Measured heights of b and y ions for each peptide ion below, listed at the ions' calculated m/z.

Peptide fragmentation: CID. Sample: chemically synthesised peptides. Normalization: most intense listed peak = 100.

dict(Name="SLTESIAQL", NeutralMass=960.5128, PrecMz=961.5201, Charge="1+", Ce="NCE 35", moz=np.array([331.198, 431.214, 444.282, 518.246, 531.314, 631.330, 660.356, 702.367, 761.404, 830.425]), rel=np.array([2, 11, 5, 6, 11, 50, 7, 56, 21, 100]), ann=["y3", "b4", "y4", "b5", "y5", "b6", "y6", "b7", "y7", "b8"])

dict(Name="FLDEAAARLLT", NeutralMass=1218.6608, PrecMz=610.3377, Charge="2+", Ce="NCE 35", moz=np.array([233.150, 261.160, 346.234, 376.187, 437.725, 480.261, 494.267, 502.335, 505.229, 536.803, 550.809, 573.372, 576.266, 644.409, 647.304, 715.446, 718.341, 844.489, 874.442, 959.516, 987.526, 1100.610]), rel=np.array([8, 3, 2, 5, 12, 7, 49, 8, 4, 38, 100, 11, 6, 13, 5, 7, 4, 3, 14, 10, 34, 6]), ann=["y2", "b2", "y3", "b3", "b8^2", "y9^2", "b9^2", "y4", "b4", "y10^2", "b10^2", "y5", "b5", "y6", "b6", "y7", "b7", "y8", "b8", "y9", "b9", "b10"])

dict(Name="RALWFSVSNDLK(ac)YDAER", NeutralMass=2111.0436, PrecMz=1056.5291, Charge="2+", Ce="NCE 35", moz=np.array([341.230, 375.199, 490.226, 526.256, 527.309, 583.278, 626.794, 645.336, 653.289, 674.377, 761.409, 811.920, 823.394, 860.478, 869.433, 886.418, 936.479, 942.960, 947.510, 969.473, 1061.553, 1165.548, 1176.580, 1252.580, 1289.664, 1351.649, 1438.681, 1459.769, 1585.749, 1622.833, 1737.859, 1771.829, 1808.897, 1884.913, 1937.939, 1955.950]), rel=np.array([1, 28, 3, 1, 2, 1, 1, 1, 3, 3, 3, 1, 6, 6, 1, 2, 90, 1, 5, 2, 2, 5, 100, 10, 10, 5, 7, 14, 5, 6, 54, 4, 2, 3, 14, 6]), ann=["b3", "y3", "y4", "y8^2", "b4", "y9^2", "y10^2", "b11^2", "y5", "b5", "b6", "b13^2", "y6", "b7", "b14^2", "y14^2", "y7", "y15^2", "b8", "b16^2", "b9", "y9", "b10", "y10", "b11", "y11", "y12", "b12", "y13", "b13", "b14", "y14", "b15", "y15", "b16", "y16"])

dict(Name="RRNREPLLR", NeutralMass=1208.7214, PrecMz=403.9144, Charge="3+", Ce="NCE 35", moz=np.array([157.108, 175.119, 201.147, 288.203, 292.180, 313.210, 356.702, 392.245, 405.228, 449.267, 461.770, 518.312, 527.317, 809.449, 922.533]), rel=np.array([3, 60, 2, 32, 1, 2, 1, 17, 5, 2, 100, 95, 80, 4, 9]), ann=["b2^2", "y1", "y3^2", "y2", "b4^2", "b2", "b5^2", "y6^2", "b6^2", "y7^2", "b7^2", "b8^2", "y8^2", "b6", "b7"])

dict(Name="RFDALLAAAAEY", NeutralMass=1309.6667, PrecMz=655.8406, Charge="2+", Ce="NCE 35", moz=np.array([311.124, 358.708, 382.161, 394.227, 419.204, 429.745, 453.198, 465.264, 490.241, 500.782, 524.235, 565.304, 595.272, 603.325, 708.356, 716.409, 787.446, 858.483, 929.520, 1000.557, 1129.600]), rel=np.array([11, 2, 13, 5, 3, 23, 16, 77, 69, 77, 38, 100, 18, 11, 8, 26, 43, 47, 52, 47, 11]), ann=["y2", "b6^2", "y3", "b7^2", "b3", "b8^2", "y4", "b9^2", "b4", "b10^2", "y5", "b11^2", "y6", "b5", "y7", "b6", "b7", "b8", "b9", "b10", "b11"])

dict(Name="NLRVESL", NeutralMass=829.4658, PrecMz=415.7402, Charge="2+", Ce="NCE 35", moz=np.array([132.102, 219.134, 228.134, 302.177, 306.677, 348.177, 350.193, 358.719, 384.235, 447.245, 483.304, 603.346, 612.346, 699.378, 716.430]), rel=np.array([19, 71, 23, 3, 3, 7, 25, 7, 38, 13, 19, 78, 100, 52, 4]), ann=["y1", "y2", "b2", "y5^2", "b5^2", "y3", "b6^2", "y6^2", "b3", "y4", "b4", "y5", "b5", "b6", "y6"])

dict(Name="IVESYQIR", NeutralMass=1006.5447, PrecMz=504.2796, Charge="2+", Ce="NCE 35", moz=np.array([175.119, 213.160, 288.203, 342.202, 398.203, 416.262, 429.234, 447.738, 579.325, 592.298, 666.357, 720.356, 795.400, 833.440, 894.468]), rel=np.array([3, 29, 5, 8, 4, 9, 5, 5, 8, 2, 23, 3, 100, 2, 4]), ann=["y1", "b2", "y2", "b3", "y6^2", "y3", "b4", "y7^2", "y4", "b5", "y5", "b6", "y6", "b7", "y7"])

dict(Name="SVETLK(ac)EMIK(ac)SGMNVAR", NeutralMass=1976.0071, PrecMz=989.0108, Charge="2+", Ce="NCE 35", moz=np.array([345.224, 459.267, 530.282, 590.308, 622.334, 647.329, 665.850, 694.361, 700.388, 724.373, 734.361, 759.881, 780.915, 816.902, 829.430, 831.439, 866.436, 895.961, 901.955, 904.467, 945.495, 960.471, 1017.551, 1073.555, 1148.591, 1243.660, 1277.634, 1330.692, 1387.714, 1447.740, 1518.754, 1560.824, 1632.797, 1731.866, 1802.903]), rel=np.array([4, 16, 4, 11, 1, 53, 1, 3, 7, 2, 100, 2, 3, 1, 8, 3, 4, 5, 4, 63, 7, 49, 17, 18, 27, 43, 16, 27, 5, 11, 13, 1, 7, 21, 8]), ann=["y3", "y4", "b5", "y5", "b10^2", "y6", "b11^2", "b12^2", "b6", "y12^2", "y7", "b13^2", "y13^2", "b14^2", "b7", "y14^2", "b15^2", "y15^2", "b16^2", "y8", "y16^2", "b8", "y9", "b9", "y10", "b10", "y11", "b11", "b12", "y12", "b13", "y13", "b14", "b15", "b16"])

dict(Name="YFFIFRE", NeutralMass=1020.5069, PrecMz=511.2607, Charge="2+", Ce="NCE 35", moz=np.array([282.661, 304.162, 311.139, 356.195, 429.729, 437.734, 451.230, 458.207, 564.314, 571.292, 711.382, 718.360, 858.451, 874.461]), rel=np.array([55, 4, 43, 3, 6, 10, 25, 19, 25, 8, 100, 2, 2, 6]), ann=["y4^2", "y2", "b2", "y5^2", "y6^2", "b6^2", "y3", "b3", "y4", "b4", "y5", "b5", "y6", "b6"])